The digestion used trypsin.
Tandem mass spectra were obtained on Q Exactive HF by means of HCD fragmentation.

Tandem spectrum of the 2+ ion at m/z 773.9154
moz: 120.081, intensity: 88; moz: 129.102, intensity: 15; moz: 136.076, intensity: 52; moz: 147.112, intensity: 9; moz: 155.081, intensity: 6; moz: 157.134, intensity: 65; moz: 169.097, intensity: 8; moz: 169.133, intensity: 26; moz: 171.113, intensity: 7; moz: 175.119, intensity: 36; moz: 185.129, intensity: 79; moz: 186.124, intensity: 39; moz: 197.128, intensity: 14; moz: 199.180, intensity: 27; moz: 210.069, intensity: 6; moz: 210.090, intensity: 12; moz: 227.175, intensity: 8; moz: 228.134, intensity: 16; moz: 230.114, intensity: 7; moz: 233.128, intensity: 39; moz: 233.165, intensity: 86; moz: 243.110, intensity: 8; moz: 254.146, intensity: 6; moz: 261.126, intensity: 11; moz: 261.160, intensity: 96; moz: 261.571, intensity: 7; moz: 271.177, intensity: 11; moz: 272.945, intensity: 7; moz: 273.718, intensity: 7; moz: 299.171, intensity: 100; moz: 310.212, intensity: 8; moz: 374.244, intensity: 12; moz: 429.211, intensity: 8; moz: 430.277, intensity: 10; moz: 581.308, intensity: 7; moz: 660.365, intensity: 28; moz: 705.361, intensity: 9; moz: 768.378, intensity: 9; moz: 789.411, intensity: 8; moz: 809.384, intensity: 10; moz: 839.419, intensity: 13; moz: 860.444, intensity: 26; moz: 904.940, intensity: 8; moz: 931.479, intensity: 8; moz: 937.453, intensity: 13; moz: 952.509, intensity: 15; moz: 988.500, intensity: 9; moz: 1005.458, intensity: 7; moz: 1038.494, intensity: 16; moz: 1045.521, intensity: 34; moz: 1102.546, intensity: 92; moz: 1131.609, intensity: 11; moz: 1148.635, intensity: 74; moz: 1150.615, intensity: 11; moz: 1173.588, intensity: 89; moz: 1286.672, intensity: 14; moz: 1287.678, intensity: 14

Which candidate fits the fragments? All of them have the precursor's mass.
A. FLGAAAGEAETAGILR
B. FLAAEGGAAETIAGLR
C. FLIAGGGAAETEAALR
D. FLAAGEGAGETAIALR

Final answer: C, FLIAGGGAAETEAALR.

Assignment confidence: very high, 99%
Marked peaks: imm. F (120.081) | int(IA-28) (157.134) | y1 (175.119) | int(IA) (185.129) | int(LI-28) (199.180) | int(LI) (227.175) | a2 (233.165) | int(AGGG) (243.110) | b2 (261.160) | y2-17 (271.177) | int(IAGG) (299.171) | b3 (374.244) | y4 (430.277) | y6 (660.365) | y7 (789.411) | y8 (860.444) | y9 (931.479) | b11 (988.500) | y11 (1045.521) | y12 (1102.546) | y13 (1173.588) | y14 (1286.672) | y14 isotope (1287.678)